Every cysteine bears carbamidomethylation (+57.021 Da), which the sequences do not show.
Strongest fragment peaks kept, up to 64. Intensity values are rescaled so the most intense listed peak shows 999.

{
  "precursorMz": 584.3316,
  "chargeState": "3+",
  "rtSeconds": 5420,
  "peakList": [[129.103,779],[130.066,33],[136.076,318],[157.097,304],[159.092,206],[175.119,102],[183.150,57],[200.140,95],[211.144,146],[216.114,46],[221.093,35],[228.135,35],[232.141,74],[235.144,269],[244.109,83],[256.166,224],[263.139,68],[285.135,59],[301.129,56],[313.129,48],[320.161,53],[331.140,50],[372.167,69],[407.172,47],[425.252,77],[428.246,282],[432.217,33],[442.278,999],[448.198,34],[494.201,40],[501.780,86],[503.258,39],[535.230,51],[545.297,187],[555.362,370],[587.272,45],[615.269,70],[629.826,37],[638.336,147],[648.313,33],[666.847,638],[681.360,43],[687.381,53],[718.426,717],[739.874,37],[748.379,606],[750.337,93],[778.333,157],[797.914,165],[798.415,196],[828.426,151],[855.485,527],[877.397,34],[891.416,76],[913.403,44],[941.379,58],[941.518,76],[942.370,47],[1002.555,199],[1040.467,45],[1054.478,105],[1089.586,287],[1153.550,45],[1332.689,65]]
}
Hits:
1. VPVIGAGSAAAAVALAAGER [possible]
Neutral mass: 1749.973 Da
Peak identities: [(175.119, "y1"), (687.381, "y7"), (503.258, "y5"), (432.217, "y4")]
Likely also present: GVVYGWSFHYIPIGR, charge 3, m/z 584.31; its peaks: b2 157.097, y2 232.141, b3 256.166, y4 442.278, y5 555.362, y6 718.426, y7 855.485, y8 1002.555, y9 1089.586, y11 1332.689

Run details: Material from Moorella thermoacetica ATCC 39073 was analysed. Recorded for this sample: strain: ATCC 39073. Digestion was done with trypsin. Spectra were recorded on Orbitrap Fusion Lumos using HCD fragmentation.